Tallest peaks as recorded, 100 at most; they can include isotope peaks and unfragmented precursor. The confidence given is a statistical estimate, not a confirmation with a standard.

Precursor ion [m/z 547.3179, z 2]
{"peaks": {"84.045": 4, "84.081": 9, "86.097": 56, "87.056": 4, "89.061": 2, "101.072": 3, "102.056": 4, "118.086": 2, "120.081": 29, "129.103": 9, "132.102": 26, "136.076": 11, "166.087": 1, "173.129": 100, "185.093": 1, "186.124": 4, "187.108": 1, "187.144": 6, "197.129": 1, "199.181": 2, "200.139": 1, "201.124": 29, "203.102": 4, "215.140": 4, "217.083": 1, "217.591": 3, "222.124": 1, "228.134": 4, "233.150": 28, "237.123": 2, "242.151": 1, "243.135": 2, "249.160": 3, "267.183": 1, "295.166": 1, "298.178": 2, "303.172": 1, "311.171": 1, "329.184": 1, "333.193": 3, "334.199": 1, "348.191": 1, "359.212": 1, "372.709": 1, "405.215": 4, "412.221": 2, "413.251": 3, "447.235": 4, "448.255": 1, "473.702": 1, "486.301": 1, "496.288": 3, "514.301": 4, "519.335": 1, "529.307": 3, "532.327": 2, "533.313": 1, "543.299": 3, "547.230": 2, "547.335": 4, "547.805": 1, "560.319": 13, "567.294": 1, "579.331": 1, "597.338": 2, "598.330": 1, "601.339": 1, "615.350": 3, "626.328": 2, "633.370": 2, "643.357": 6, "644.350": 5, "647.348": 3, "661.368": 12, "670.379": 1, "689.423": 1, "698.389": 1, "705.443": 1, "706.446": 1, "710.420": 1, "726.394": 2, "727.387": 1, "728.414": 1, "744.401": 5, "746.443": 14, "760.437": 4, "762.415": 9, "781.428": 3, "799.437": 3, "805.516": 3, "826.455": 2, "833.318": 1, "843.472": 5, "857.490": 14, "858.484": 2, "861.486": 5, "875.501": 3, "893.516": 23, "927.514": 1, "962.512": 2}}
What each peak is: y1 at 132.102, y2 at 233.150, y6 at 689.423, y7 at 746.443, y8 at 893.516, b2 at 201.124, b3 at 348.191, b4 at 405.215, b5 at 533.313, b6 at 647.348, b7 at 760.437, b8 at 861.486, y2-H2O at 215.140, y8-H2O at 875.501, b8-H2O at 843.472, a2 at 173.129, int(TT-H2O) at 185.093, int(GK) at 186.124, int(NL-CO) at 200.139, int(TT) at 203.102, int(NL) at 228.134, int(NLT-H2O) at 311.171, int(NLT) at 329.184, int(FGK) at 333.193, int(GKNL) at 413.251, int(FGKN) at 447.235, imm(K-NH3) at 84.081, imm(L/I) at 86.097, imm(N) at 87.056, imm(F) at 120.081, int(FGK) 13C at 334.199
Candidate peptides:
- SLFGKNLTTI (almost certain)
Modified residues: none
Chemical formula: C50H84N12O15
Precursor mass error: +3.0 ppm
Share of listed intensity explained: 66%
Bond coverage: 8 of 9
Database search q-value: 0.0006
Source protein: Protein NPAT (NPAT, Q14207)
Species: Homo sapiens
Precursor neutral mass: 1092.621 Da
Order taken from the database: S1-L2

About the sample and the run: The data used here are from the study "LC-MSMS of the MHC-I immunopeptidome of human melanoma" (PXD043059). Origin (species): Homo sapiens. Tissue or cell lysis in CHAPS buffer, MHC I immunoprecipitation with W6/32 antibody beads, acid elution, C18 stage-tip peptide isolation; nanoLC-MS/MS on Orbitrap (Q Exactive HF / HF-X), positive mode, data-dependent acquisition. The sample: extract: MHC class I immunoprecipitated peptides. The peptides went into the measurement without being digested by a protease.